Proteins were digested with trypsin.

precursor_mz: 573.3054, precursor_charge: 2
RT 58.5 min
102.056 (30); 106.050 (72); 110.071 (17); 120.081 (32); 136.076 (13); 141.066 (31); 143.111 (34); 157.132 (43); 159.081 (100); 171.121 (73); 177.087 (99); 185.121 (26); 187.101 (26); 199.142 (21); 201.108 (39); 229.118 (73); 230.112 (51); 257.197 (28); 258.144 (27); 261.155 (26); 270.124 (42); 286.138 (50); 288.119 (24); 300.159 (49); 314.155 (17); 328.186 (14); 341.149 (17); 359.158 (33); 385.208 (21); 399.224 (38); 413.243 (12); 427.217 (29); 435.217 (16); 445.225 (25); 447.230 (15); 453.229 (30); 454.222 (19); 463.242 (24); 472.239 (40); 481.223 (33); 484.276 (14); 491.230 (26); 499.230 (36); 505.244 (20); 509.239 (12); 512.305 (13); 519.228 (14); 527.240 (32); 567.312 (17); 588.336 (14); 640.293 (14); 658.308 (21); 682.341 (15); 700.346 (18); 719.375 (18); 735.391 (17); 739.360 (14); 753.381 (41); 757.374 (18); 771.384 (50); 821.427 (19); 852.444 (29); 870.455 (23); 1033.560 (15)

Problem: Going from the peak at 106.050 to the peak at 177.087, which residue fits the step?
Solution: The step is 71.037; alanine (A) has residue mass 71.037 and matches it.

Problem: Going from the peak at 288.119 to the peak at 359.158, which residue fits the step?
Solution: It works out to 71.039, which fits alanine (A) (residue mass 71.037).

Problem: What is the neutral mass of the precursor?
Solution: 1144.596 Da, found by subtracting 1.00728 from the m/z and multiplying the difference by 2.

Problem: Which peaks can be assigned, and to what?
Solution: y1 +S 106.050, y2 +A 177.087, b3 +GTE 288.119, b4 +A 359.158, b5 +L 472.239, b7 +LD 700.346, b8 +A 771.384, b9 +V 870.455, y3-H2O 258.144, b2-H2O 141.066, b6-H2O 567.312, b7-H2O 682.341, b8-H2O 753.381, b9-H2O 852.444, int. DAV 286.138, int. DAVV 385.208, int. LDAV 399.224, imm. E 102.056

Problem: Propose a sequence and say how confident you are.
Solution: GTEALLDAVVAS
Assignment confidence: secure
Other candidates: none close

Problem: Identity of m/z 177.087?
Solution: m/z 177.087 is labelled y2, which refers to the last 2 residues (AS), charge 1+.

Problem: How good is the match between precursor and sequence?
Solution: Computed m/z 573.3061, giving -1.2 ppm error.

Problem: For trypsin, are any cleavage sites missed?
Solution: No.